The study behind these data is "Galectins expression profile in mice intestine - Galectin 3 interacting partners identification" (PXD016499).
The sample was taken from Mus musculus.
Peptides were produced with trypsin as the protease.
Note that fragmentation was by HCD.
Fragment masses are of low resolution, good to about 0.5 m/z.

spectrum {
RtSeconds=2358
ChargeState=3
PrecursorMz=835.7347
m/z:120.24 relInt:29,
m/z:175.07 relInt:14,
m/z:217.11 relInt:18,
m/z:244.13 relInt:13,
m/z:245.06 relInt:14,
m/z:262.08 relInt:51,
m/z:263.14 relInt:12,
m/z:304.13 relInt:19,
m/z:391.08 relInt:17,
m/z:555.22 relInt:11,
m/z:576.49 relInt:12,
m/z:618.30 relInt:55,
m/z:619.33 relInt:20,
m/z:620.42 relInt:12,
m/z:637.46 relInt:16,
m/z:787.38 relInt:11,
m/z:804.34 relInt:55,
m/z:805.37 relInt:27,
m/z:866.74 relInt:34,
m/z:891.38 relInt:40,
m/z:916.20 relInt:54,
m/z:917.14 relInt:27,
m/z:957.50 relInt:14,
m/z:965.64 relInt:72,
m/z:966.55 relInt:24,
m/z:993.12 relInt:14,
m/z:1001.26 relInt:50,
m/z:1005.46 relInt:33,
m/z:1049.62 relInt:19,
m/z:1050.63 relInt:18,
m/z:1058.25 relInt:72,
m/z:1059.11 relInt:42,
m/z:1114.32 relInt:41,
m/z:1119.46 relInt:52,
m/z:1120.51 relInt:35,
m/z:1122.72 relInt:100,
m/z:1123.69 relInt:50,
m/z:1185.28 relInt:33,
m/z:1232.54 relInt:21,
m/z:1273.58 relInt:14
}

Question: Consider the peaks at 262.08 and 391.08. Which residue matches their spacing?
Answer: The residue mass of glutamate (E) is 129.04, which matches the gap of 129.00.

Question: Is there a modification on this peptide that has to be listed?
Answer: No modification to report.

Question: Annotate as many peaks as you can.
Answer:
y1	175.07
y3^2	217.11
b2-H2O	244.13
b2-NH3	245.06
b2	262.08
y2	304.13
b3	391.08
y5	618.30
y5 13C	619.33
b11^2	637.46
y6	804.34
y6 13C	805.37
y14^2	866.74
y7	891.38
y15^2	916.20
y16^2	965.64
y17^2	1001.26
y8	1005.46
y18^2	1058.25
y9	1119.46
y9 13C	1120.51
y19^2	1122.72
y10	1232.54
b11	1273.58

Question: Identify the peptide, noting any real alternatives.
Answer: FNENAVVRNTQINNSWGQEER
Probability: 0.99

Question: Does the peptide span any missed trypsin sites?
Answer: Total missed: 1 (after R8).